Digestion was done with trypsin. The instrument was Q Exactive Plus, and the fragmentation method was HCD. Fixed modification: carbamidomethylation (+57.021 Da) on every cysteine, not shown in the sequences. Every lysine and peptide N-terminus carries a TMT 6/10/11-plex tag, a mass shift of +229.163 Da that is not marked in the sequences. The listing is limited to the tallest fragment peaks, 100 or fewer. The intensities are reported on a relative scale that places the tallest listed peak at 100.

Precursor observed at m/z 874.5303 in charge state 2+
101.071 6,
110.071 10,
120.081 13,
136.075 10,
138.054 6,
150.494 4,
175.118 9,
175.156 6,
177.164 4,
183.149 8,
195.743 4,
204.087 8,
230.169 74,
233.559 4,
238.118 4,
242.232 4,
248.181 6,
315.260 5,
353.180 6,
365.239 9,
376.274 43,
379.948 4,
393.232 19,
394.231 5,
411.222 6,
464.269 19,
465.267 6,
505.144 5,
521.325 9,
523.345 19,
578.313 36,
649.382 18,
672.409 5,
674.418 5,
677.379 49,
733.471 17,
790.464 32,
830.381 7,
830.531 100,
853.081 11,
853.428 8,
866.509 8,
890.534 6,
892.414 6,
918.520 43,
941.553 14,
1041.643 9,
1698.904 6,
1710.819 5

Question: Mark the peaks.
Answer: y5 830.531 | whole tag 230.169 | b4 677.379 | b6 918.520 | y1 376.274 | b3 578.313 | b5 790.464 | b2 464.269 | y2 523.345 | b1 393.232 | a4 649.382 | y4 733.471 | y6-NH3 941.553 | imm. F 120.081 | imm. Y 136.075 | a1 365.239 | imm. Q 101.071

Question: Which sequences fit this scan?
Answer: YANVIQPPIFK (confidence 99%)

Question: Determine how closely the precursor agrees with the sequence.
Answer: The deviation from the calculated m/z of 874.5292 is +1.3 ppm.

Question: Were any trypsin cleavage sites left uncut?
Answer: No.

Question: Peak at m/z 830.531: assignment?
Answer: mz=830.531; ion=y5; description=the last 5 residues (PPIFK), charge 1+